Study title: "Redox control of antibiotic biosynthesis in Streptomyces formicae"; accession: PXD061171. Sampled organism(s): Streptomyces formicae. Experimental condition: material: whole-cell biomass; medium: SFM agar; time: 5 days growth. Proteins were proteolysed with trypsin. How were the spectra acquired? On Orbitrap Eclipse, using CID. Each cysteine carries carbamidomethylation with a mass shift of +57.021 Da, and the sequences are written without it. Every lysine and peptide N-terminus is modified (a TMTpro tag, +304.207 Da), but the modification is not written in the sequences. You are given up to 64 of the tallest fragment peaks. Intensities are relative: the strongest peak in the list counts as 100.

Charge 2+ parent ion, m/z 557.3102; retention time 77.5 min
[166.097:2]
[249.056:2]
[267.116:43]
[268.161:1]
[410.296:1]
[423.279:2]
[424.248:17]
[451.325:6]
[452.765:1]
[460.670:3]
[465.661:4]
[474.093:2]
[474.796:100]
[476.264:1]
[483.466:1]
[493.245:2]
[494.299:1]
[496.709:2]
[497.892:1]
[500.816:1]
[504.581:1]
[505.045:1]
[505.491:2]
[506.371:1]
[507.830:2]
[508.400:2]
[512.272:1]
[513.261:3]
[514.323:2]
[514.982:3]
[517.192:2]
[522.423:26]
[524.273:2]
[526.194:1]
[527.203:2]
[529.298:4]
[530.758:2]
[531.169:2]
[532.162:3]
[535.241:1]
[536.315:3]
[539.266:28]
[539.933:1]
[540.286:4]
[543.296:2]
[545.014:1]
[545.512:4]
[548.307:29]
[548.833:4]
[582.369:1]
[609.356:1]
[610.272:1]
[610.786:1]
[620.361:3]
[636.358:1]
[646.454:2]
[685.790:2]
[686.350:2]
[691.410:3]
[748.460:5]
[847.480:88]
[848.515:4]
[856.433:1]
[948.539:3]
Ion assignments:
620.361	b3
691.410	b4
847.480	b6
948.539	b7
476.264	y5-H2O
548.307	parent-H2O(2+)
Top hit: SIDAGVTF (confidence 0.98)
Modifications: only the fixed ones
Chemical formula: C44[13C]7H81N9[15N]2O16
Mass error: +1.8 ppm
Backbone bonds with an ion: 4 of 7
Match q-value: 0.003
Observed mass: 1112.606 Da